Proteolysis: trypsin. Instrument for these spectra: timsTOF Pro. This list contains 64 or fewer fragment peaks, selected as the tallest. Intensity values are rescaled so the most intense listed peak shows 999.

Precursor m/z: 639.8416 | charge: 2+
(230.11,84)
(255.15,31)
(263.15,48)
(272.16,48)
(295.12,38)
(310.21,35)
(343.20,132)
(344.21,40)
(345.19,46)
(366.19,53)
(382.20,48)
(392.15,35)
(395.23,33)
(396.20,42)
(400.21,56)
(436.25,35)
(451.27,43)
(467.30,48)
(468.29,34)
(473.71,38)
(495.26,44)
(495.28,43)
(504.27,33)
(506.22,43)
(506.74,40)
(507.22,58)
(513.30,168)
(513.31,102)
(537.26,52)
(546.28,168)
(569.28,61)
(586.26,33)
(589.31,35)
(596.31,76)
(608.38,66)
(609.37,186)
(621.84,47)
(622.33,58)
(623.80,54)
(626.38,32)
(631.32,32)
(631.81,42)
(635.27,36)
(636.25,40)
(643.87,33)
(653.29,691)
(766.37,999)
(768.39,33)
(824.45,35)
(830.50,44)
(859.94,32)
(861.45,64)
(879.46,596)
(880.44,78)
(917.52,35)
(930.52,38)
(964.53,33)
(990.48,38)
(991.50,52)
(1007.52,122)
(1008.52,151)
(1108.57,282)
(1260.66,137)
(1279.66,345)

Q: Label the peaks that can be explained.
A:
230.11 int. TQ
272.16 b3
343.20 int. ITQ
382.20 b4-H2O
392.15 int. FDE
400.21 b4
495.26 y8-H2O++
506.22 y4
513.30 b5
546.28 y9-NH3++
608.38 b6-H2O
609.37 b6-NH3
626.38 b6
631.32 precursor-NH3++
631.81 precursor-NH3++ isotope
635.27 y5-H2O
636.25 y5-NH3
653.29 y5
766.37 y6
861.45 y7-H2O
879.46 y7
990.48 y8-NH3
1007.52 y8
1008.52 y8 isotope
1108.57 y9

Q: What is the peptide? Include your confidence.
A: GITQLIFDESR (0.99)

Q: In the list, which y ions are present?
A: y4, y5, y6, y7, y8 and y9.

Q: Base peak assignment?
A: m/z 766.37 corresponds to y6, i.e. the last 6 residues (IFDESR), charge 1+.

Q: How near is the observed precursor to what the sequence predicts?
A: m/z (calc) = 639.8381; error = +5.5 ppm.

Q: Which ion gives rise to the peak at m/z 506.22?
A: For m/z 506.22, the assignment is y4: the last 4 residues (DESR), charge 1+.